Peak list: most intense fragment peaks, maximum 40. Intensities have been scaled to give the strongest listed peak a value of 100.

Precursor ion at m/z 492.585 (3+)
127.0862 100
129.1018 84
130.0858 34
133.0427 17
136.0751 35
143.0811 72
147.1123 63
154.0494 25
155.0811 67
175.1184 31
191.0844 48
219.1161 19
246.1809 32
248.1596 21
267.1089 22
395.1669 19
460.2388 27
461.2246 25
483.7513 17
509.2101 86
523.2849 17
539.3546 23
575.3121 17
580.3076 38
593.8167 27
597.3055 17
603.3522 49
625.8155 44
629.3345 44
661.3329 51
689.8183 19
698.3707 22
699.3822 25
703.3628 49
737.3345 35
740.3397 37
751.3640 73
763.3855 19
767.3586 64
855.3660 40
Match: GPAGTGGSKC(cam)PLM(ox)VK (likely, 75%); GPAGTGGSKC(cam)P(ox)LMVK (long shot, 20%)
The fragments leave the site open.
Source protein: Transthyretin (TTR, A0A6J2BQ58); Position in protein: 21-35; Taxon: Zalophus californianus; Neutral mass: 1474.733 Da
Labelled peaks for the leading candidate: a2 at 127.0862; y1-H2O at 129.1018; b2 at 155.0811; y1 at 147.1123; y13 2+ at 661.3329; y5 at 603.3522; y13-CH4SO 2+ at 629.3345; y12 2+ at 625.8155; y1-NH3 at 130.0858; y2 at 246.1809; y12-CH4SO 2+ at 593.8167; y6-CH4SO at 699.3822; y5-CH4SO at 539.3546; y6 at 763.3855; Imm-C(cam) at 133.0427; y11 2+ at 597.3055

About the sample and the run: In terms of species, the sample is from Zalophus californianus. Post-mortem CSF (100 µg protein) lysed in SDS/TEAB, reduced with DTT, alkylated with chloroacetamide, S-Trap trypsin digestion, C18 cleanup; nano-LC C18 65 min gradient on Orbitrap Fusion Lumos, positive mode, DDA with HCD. Conditions of this sample: material: cerebrospinal fluid; setting: stranded animals in rehabilitation, collected post-mortem. Digested with trypsin. Instrument used: Orbitrap Fusion Lumos.